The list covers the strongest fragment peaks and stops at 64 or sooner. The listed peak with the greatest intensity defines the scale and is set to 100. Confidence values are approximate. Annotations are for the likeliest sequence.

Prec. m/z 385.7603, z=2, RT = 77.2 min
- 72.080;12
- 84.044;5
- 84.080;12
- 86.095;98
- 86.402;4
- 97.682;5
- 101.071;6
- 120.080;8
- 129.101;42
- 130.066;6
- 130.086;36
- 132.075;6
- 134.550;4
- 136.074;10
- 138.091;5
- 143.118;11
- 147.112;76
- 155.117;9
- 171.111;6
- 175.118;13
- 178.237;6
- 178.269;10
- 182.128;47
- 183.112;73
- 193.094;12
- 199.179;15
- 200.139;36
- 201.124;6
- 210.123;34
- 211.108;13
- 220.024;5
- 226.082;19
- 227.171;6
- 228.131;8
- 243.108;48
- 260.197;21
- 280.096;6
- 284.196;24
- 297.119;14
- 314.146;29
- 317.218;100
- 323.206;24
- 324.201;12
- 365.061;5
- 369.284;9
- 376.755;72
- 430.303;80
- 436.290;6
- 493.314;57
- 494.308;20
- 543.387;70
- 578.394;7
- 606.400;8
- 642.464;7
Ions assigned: 147.112 y1 | 260.197 y2 | 317.218 y3 | 430.303 y4 | 543.387 y5 | 642.464 y6 | 228.131 b2 | 129.101 y1-H2O | 130.086 y1-NH3 | 210.123 b2-H2O | 211.108 b2-NH3 | 323.206 b3-H2O | 436.290 b4-H2O | 493.314 b5-H2O | 606.400 b6-H2O | 101.071 a1 | 200.139 a2 | 376.755 precursor-H2O++ | 143.118 LG-CO internal | 171.111 LG internal | 284.196 LLG internal | 72.080 immonium V | 84.044 immonium Q-NH3 | 84.080 immonium K-NH3 | 86.095 immonium L/I
Putative peptide: QVLLGLK
P(correct): 95%
Formula: C36H67N9O9; Calculated monoisotopic mass: 769.5062 Da; Precursor error: -0.2 ppm; Explained intensity: 67%; Bond coverage: 6 of 6; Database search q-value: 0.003; Order not fixed by the main ion series: none

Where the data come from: The sample: organism: Saccharomyces cerevisiae. Peptides were produced with trypsin as the protease. How were the ions fragmented? By HCD.